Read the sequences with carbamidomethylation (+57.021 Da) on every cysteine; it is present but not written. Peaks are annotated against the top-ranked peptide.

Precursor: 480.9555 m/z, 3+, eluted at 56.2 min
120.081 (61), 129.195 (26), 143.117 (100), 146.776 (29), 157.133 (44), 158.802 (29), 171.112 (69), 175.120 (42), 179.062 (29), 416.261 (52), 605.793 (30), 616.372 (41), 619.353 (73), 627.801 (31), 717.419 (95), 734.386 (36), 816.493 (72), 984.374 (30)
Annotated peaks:
m/z 175.120: y1
m/z 416.261: y3
m/z 616.372: y5
m/z 717.419: y6
m/z 816.493: y7
m/z 171.112: b2
m/z 143.117: a2
Leading candidate: GILGNVAVTSLLQR 90%
Modifications: none | Chemical formula: C63H113N19O19 | Theoretical neutral mass: 1439.8460 Da | Precursor error: -0.9 ppm | Matched intensity: 53% | Bonds covered: 6 of 13 | Source protein: Monensin-resistant homolog 2 (mon-2, Q19338) | Order taken from the database: G1-I2, L3-A7, S10-L11, L12-Q13

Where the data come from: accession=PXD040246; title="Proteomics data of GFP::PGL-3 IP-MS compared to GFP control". Sample organism: Caenorhabditis elegans. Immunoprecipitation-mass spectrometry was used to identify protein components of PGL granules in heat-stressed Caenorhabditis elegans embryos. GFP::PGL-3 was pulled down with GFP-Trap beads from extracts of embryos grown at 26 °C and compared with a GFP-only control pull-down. The sample: material: embryos; treatment: heat stress (26 °C); extract: GFP-Trap immunoprecipitation. Digestion was done with trypsin. Mass spectrometer: Orbitrap Exploris 480. Fragmentation method: HCD.